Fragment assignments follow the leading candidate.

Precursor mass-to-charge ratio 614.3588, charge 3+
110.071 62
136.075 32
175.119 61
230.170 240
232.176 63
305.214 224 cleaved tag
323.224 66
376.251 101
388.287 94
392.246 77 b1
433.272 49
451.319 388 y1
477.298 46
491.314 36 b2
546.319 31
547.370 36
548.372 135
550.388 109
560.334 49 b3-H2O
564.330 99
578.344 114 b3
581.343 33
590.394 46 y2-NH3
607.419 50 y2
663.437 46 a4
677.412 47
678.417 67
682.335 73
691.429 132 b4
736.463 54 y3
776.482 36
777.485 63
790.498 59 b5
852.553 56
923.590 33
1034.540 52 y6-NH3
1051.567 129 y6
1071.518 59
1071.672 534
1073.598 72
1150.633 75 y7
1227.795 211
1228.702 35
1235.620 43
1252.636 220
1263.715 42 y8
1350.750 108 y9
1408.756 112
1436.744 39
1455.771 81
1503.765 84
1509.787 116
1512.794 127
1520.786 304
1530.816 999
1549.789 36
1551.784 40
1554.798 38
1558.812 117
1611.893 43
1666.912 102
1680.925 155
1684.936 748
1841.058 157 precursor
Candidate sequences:
- (+304.21)-SVSLVGEEERK(+304.21)	near certain
Intensity explained: 24% | From protein: Probable ATP-dependent RNA helicase DDX27 (Ddx27, Q921N6) | Observed mass: 1840.055 Da | Residues the ladder does not order: G6-E8

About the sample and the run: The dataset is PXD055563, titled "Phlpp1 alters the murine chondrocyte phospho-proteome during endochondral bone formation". The analysed material came from Mus musculus. Sample conditions: material: chondrocytes; extract: total protein (unenriched); fraction: 02. The enzyme used for digestion was trypsin. Measured on Orbitrap Fusion Lumos.